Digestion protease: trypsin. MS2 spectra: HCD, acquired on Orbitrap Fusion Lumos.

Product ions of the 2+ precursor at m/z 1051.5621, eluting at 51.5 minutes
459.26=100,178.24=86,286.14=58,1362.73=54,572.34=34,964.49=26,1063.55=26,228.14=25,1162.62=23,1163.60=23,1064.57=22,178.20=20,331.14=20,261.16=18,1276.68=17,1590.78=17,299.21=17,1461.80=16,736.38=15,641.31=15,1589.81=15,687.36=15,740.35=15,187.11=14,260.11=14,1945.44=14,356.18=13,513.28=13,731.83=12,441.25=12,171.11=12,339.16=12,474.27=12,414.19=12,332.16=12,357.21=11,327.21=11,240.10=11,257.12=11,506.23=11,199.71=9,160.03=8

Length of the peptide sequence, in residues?
Peptide length = 19 residues.

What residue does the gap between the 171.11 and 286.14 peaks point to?
Difference 115.03, in line with aspartate (D) (residue mass 115.03).

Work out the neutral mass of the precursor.
Take the m/z, subtract 1.00728, multiply what remains by 2, and you get 2101.110 Da.

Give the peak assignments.
| m/z | ion |
|---|---|
| 261.16 | y2 |
| 459.26 | y4 |
| 572.34 | y5 |
| 687.36 | y6 |
| 964.49 | y8 |
| 1063.55 | y9 |
| 1162.62 | y10 |
| 1362.73 | y12 |
| 1461.80 | y13 |
| 171.11 | b2 |
| 286.14 | b3 |
| 441.25 | y4-H2O |
| 187.11 | int(VS) |
| 228.14 | int(VQ) |
| 257.12 | int(QQ) |
| 506.23 | int(NYDL) |

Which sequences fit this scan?
* GIDVQQVSLVVNYDLPTNK (confidence 99%)

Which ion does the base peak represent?
You are looking at y4 at m/z 459.26, which corresponds to the last 4 residues (PTNK), charge 1+.

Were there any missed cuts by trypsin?
None present.